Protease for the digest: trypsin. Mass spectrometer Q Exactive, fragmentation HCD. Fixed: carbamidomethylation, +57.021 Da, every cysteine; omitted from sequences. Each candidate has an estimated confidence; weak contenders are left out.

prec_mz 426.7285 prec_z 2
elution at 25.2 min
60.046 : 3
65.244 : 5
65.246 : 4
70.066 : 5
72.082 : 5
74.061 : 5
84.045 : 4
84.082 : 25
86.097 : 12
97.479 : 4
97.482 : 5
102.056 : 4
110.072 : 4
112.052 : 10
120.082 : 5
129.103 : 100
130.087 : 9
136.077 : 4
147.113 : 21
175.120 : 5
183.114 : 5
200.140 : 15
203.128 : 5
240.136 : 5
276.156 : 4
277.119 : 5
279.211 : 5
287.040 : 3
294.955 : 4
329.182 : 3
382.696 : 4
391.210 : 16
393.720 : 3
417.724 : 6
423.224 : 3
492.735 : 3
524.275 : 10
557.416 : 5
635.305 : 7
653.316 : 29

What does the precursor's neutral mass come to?
By the relation M = (m/z − 1.00728) × 2, M is 851.442 Da.

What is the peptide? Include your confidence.
#1 AKETFEK | high

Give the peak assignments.
- y1, 147.11
- y2, 276.16
- y3, 423.22
- y4, 524.28
- y5, 653.32
- y6^2, 391.21
- b2, 200.14
- b3, 329.18
- y1-18, 129.10
- y1-17, 130.09
- y5-18, 635.31
- y6-17^2, 382.70
- b2-17, 183.11
- precursor-18^2, 417.72
- Imm-T, 74.06
- Imm-E-18, 84.05
- Imm-K-17, 84.08
- Imm-E, 102.06
- Imm-F, 120.08

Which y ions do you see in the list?
y1, y2, y3, y4, y5 and y6.

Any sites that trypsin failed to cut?
1, on the C-terminal side of K2.

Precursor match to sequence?
Expected m/z 426.7267; deviation +4.2 ppm.

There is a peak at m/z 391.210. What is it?
The ion y6^2 gives the peak at m/z 391.210; it corresponds to the last 6 residues (KETFEK), charge 2+.